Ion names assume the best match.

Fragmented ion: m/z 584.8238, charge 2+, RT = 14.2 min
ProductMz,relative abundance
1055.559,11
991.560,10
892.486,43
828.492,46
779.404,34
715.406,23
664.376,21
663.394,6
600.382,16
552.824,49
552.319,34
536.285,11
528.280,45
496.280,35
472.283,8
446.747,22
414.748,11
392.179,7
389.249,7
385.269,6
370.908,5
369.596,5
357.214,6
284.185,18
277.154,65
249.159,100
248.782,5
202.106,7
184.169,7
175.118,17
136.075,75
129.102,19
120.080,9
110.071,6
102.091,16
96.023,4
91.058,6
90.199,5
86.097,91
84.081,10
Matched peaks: 175.118 -> y1, 389.249 -> y3, 536.285 -> y4, 664.376 -> y5, 779.404 -> y6, 892.486 -> y7, 446.747 -> y7++, 1055.559 -> y8, 528.280 -> y8++, 277.154 -> b2, 472.283 -> y4-CH4SO, 600.382 -> y5-CH4SO, 715.406 -> y6-CH4SO, 828.492 -> y7-CH4SO, 414.748 -> y7-CH4SO++, 496.280 -> y8-CH4SO++, 249.159 -> a2, 552.824 -> prec-CH4SO++, 357.214 -> internal LDK, 392.179 -> internal YLD, 84.081 -> K-NH3 immonium, 86.097 -> L/I immonium, 136.075 -> Y immonium
Sequence: IYLDKM(ox)ITR 99%
Formula: C52H89N13O15S | Precursor mass error: +0.7 ppm | Matched intensity: 82% | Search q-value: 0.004 | Protein match: Interferon-induced protein 44-like (IFI44L, Q53G44) | Measured neutral mass: 1167.633 Da | Order not shown by the fragments: I7-T8

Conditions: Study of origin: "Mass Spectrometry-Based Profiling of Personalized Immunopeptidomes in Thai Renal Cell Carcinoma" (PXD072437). The sample under study is from Homo sapiens. Tissue pulverised and lysed; HLA class I complexes immunopurified with W6/32 antibody on Protein G; peptides eluted in 10% acetic acid; offline RP-HPLC into 11 pooled fractions; nano LC-MS/MS on Q Exactive, label-free. Sample conditions: material: kidney tumour tissue; clinical group: renal cell carcinoma; extract: HLA class I immunopeptides (W6/32 immunoprecipitation); fraction: 3. There was no protease digestion in this experiment. Instrument: Q Exactive HF.